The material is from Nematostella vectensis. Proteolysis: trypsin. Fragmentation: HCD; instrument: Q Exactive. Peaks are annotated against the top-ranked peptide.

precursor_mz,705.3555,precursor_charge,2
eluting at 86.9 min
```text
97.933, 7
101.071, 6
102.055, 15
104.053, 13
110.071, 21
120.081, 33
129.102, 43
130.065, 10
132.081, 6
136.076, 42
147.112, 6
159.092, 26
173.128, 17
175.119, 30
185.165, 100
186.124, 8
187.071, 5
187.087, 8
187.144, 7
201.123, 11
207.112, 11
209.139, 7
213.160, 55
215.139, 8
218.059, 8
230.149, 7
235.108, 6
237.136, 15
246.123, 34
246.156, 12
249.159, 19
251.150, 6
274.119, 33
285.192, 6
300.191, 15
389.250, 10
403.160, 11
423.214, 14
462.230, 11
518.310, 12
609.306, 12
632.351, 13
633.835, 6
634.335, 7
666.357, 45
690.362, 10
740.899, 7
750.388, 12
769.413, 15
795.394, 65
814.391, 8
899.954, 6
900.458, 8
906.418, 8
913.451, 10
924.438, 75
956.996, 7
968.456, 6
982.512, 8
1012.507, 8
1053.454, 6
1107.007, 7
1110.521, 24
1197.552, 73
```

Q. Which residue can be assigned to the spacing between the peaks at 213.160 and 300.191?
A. A gap of 87.031 fits serine (S), residue mass 87.032.

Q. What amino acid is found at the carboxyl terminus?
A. Arginine (R).

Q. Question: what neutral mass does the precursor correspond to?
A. The m/z less the proton mass (1.00728), all multiplied by 2, is 1408.696 Da.

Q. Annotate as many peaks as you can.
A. y1 (175.119) | y3 (389.250) | y6 (666.357) | y7 (795.394) | y8 (924.438) | y9 (1110.521) | y10 (1197.552) | b2 (213.160) | b3 (300.191) | a2 (185.165) | int EG (187.071) | int TI-CO (187.144) | int TI (215.139) | int SW-CO (246.123) | int SW (274.119) | int SWE (403.160) | E immonium (102.055) | Y immonium (136.076) | W immonium (159.092)

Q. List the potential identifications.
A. LVSWEEGGYTIR (confidence 0.99)